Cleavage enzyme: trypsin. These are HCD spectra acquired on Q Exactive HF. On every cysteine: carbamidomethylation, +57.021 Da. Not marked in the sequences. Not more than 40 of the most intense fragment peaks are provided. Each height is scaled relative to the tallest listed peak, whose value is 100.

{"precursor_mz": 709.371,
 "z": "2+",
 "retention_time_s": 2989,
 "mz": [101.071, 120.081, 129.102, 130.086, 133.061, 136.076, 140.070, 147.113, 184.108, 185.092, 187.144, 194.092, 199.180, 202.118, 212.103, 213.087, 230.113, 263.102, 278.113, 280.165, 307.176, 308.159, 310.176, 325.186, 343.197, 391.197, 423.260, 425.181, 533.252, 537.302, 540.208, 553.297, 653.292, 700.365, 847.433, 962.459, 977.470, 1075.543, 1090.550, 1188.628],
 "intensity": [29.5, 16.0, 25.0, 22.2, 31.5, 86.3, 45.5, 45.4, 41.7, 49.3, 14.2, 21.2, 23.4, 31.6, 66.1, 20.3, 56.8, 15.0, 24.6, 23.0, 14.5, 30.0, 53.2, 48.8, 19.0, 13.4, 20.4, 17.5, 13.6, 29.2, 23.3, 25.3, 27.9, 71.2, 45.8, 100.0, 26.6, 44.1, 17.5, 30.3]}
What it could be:
#1 QTLIDFYNLYK (0.99)
Calculated monoisotopic mass: 1416.7289 Da
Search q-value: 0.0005
What each peak is: {"a1": 101.071, "immonium F": 120.081, "y1-18": 129.102, "y1-17": 130.086, "immonium Y": 136.076, "y1": 147.113, "a2": 202.118, "b2-18": 212.103, "b2-17": 213.087, "b2": 230.113, "internal DF": 263.102, "internal YN": 278.113, "y2": 310.176, "b3-18": 325.186, "b3": 343.197, "internal YNL": 391.197, "y3": 423.260, "internal FYN": 425.181, "y4": 537.302, "internal DFYN": 540.208, "b5-18": 553.297, "y5": 700.365, "y6": 847.433, "y7": 962.459, "b8-18": 977.470, "y8": 1075.543, "b9-18": 1090.550, "y9": 1188.628}